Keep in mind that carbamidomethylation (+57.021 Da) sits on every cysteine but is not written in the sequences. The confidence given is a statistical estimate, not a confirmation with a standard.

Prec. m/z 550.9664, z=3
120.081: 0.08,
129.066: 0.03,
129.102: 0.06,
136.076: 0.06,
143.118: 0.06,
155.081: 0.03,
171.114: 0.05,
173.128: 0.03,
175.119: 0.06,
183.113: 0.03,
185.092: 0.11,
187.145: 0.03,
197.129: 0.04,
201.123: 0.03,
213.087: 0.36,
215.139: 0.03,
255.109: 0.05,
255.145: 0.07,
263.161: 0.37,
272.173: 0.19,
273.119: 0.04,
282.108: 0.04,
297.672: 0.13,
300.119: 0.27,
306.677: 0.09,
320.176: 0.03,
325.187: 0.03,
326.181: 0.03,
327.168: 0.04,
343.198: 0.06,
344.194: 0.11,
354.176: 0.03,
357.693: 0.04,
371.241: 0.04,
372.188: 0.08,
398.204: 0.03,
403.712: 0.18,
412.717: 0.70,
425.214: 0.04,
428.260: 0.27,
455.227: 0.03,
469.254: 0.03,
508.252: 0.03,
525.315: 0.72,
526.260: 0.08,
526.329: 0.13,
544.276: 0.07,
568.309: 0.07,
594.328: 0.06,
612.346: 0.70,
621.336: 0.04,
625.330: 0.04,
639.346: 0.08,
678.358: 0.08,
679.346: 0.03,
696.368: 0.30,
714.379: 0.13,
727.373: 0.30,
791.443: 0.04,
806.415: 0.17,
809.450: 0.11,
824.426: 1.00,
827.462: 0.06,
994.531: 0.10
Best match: AGSGVATLGLPDSPGVPR (99%)
Elemental formula: C71H119N21O24 | Calculated mass: 1649.8737 Da | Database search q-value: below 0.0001 | Observed mass: 1649.877 Da | Stretches of unproven order: A1-G2, S3-G4, A6-T7
Marked peaks:
* 129.066 = b2
* 143.118 = int(VA-CO)
* 155.081 = int(PG)
* 171.114 = int(VA)
* 175.119 = y1
* 185.092 = int(SP)
* 187.145 = int(TL-CO)
* 197.129 = int(VP)
* 213.087 = int(PD)
* 215.139 = int(TL)
* 255.109 = b4-H2O
* 255.145 = y2-NH3
* 263.161 = y5++
* 272.173 = y2
* 273.119 = b4
* 282.108 = int(PDS-H2O)
* 297.672 = y6-H2O++
* 300.119 = int(PDS)
* 306.677 = y6++
* 343.198 = int(ATLG)
* 344.194 = a5
* 354.176 = b5-H2O
* 371.241 = y3
* 372.188 = b5
* 403.712 = y8-H2O++
* 412.717 = y8++
* 425.214 = b6-H2O
* 428.260 = y4
* 469.254 = y9++
* 525.315 = y5
* 526.260 = b7-H2O
* 544.276 = b7
* 612.346 = y6
* 639.346 = b8-H2O
* 696.368 = b9-H2O
* 714.379 = b9
* 727.373 = y7
* 806.415 = y8-H2O
* 809.450 = b10-H2O
* 824.426 = y8
* 827.462 = b10
* 994.531 = y10

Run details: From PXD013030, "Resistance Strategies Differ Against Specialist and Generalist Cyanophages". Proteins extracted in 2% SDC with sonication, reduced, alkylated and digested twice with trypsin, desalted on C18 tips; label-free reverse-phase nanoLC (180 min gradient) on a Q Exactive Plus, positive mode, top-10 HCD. Sample conditions: organism: Synechococcus; treatment: cyanophage infection. The protein sample was treated with trypsin for digestion. Fragmentation was carried out by HCD.